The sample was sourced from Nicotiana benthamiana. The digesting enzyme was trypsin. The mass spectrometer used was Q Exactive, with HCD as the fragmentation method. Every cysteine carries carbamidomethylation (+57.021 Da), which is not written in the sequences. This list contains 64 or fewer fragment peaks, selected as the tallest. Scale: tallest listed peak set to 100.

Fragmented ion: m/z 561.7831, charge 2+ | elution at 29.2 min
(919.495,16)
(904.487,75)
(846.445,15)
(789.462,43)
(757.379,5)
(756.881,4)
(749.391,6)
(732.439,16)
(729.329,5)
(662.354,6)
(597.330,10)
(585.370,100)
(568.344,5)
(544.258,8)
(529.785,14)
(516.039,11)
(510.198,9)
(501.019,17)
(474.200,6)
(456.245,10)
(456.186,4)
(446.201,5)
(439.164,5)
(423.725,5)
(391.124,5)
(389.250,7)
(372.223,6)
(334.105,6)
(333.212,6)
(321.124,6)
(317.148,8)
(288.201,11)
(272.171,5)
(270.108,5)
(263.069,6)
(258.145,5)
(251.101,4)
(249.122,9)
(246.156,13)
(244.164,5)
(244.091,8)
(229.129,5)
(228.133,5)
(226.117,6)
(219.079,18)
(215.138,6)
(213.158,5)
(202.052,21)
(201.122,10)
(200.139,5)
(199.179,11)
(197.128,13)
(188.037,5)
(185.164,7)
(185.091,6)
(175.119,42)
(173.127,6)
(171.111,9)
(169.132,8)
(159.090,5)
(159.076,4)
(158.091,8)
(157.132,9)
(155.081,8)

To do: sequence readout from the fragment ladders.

With m/z 561.7831 and charge 2+, the precursor has a neutral mass of 1121.552 Da.

y ions: C-terminus first, starting mass water plus a proton (19.018):
y1 175.119: +156.101 = R
y2 288.201: +113.082 = L/I
y3 389.250: +101.049 = T
y5 585.370: +196.120 = maybe P + V; order not shown
y6 732.439: +147.069 = F
y7 789.462: +57.023 = G
y8 904.487: +115.025 = D
From the last y ion up to MH+: 218.07 = maybe A + M(+15.99), or M + S; order not shown

b ions in order from the N-terminus, measured from a proton (1.007):
b2 219.079: +218.072 = maybe A + M(+15.99), or M + S; order not shown
b3 334.105: +115.026 = D
b4 391.124: +57.019 = G

From these steps alone: [gap 218.072]DGF[gap 196.120]TLR. L is written for L/I.

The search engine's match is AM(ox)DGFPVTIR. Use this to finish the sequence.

Gap 218.072 -> AM(ox) (218.073)
Gap 196.120 -> PV (196.121)
Peptide mass: 1121.554 Da (calculated).

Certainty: 99%
Fragment matches: y1 = 175.12; y2 = 288.20; y3 = 389.25; y5 = 585.37; y6 = 732.44; y7 = 789.46; y8 = 904.49; b2 = 219.08; b3 = 334.11; b4 = 391.12; y1-NH3 = 158.09; y3-NH3 = 372.22; y5-NH3 = 568.34; b2-CH4SO = 155.08; b3-CH4SO = 270.11; b5-CH4SO = 474.20; parent-CH4SO 2+ = 529.79; internal PV-CO = 169.13; internal VT-CO = 173.13; internal PV = 197.13; internal VT = 201.12; internal TI = 215.14; internal M(ox)D = 263.07